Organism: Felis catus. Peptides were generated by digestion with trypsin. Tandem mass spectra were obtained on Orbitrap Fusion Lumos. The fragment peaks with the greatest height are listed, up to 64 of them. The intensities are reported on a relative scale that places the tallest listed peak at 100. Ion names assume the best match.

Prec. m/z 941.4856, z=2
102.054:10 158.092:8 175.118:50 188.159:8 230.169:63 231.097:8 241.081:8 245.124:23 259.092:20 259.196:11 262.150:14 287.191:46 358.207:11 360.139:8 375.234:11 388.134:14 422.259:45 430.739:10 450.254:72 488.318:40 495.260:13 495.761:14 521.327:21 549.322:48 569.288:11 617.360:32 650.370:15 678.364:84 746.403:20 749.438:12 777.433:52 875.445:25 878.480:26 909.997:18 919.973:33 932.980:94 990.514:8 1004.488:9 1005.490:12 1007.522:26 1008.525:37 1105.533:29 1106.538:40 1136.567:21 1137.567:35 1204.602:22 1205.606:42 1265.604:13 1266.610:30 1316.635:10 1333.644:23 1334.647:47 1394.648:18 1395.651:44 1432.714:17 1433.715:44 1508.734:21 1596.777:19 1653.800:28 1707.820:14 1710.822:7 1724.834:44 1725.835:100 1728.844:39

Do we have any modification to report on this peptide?
Yes, as follows: a TMT 6/10/11-plex tag on the N-terminus.

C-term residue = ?
R = arginine.

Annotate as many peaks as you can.
y1 (175.118), y2 (262.150), y3 (375.234), y4 (488.318), y5 (617.360), y6 (746.403), y7 (875.445), y8 (1004.488), y9 (1105.533), y10 (1204.602), y11 (1333.644), y12 (1432.714), b1 (287.191), b2 (450.254), b3 (549.322), b4 (678.364), b5 (777.433), b6 (878.480), b7 (1007.522), b8 (1136.567), b9 (1265.604), b10 (1394.648), y1-NH3 (158.092), y2-NH3 (245.124), y3-NH3 (358.207), a1 (259.196), a2 (422.259), a3 (521.327), a4 (650.370), a5 (749.438), int. TE (231.097), int. EE-H2O (241.081), int. EE (259.092), int. TEE (360.139), int. EEE (388.134), immonium E (102.054), tag ion (230.169), y9 isotope (1106.538)

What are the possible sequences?
#1 (+229.16)-GYVEVTEEEELLSR	confident

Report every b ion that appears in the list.
b1, b2, b3, b4, b5, b6, b7, b8, b9 and b10.